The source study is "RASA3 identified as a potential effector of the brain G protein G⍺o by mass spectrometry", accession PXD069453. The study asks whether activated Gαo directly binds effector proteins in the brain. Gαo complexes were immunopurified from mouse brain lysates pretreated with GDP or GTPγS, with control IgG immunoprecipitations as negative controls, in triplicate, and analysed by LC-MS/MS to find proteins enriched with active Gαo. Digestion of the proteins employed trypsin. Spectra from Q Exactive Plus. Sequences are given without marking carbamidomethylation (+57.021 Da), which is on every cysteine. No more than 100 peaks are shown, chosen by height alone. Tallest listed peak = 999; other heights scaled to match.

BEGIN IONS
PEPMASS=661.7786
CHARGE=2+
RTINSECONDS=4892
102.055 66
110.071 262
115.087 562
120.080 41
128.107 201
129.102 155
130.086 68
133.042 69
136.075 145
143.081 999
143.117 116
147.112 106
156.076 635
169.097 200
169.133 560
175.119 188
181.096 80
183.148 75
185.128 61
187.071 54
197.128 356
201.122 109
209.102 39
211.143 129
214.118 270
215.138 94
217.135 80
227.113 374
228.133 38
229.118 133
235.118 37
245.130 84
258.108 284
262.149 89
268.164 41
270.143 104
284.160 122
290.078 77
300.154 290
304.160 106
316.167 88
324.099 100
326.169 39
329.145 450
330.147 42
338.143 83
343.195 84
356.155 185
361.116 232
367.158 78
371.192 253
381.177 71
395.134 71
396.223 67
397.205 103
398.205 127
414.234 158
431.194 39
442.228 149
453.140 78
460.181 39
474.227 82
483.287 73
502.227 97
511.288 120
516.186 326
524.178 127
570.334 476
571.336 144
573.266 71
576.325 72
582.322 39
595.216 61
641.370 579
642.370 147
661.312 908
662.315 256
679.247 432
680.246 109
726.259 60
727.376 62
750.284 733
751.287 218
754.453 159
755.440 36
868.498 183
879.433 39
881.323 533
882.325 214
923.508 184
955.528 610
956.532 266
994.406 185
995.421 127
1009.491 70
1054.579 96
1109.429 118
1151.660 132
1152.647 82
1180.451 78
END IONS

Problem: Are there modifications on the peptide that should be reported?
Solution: No, nothing to report.

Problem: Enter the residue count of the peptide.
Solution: Residues: 12.

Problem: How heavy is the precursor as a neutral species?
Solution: Applying (m/z − 1.00728) × 2 yields 1321.543 Da.

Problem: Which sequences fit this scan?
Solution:
- AAADLMAYCEAH | 0.99

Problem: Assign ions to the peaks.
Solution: 102.055 E immonium, 110.071 H immonium, 115.087 a2, 133.042 C(cam) immonium, 136.075 Y immonium, 143.081 b2, 156.076 y1, 187.071 internal AD, 201.122 internal DL-CO, 209.102 y2-H2O, 214.118 b3, 217.135 internal LM-CO, 227.113 y2, 229.118 internal DL, 245.130 internal LM, 258.108 internal AAD, 290.078 internal CE, 300.154 internal ADL, 316.167 internal LMA, 324.099 internal YC, 329.145 b4, 330.147 b4 M+1, 338.143 y3-H2O, 356.155 y3, 361.116 internal CEA, 371.192 internal AADL, 395.134 internal AYC, 414.234 a5, 431.194 internal ADLM, 442.228 b5, 453.140 internal YCE, 516.186 y4, 524.178 internal AYCE, 573.266 b6, 679.247 y5, 680.246 y5 M+1, 750.284 y6, 751.287 y6 M+1, 881.323 y7, 882.325 y7 M+1, 994.406 y8, 1109.429 y9

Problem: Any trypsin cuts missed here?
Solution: There are none.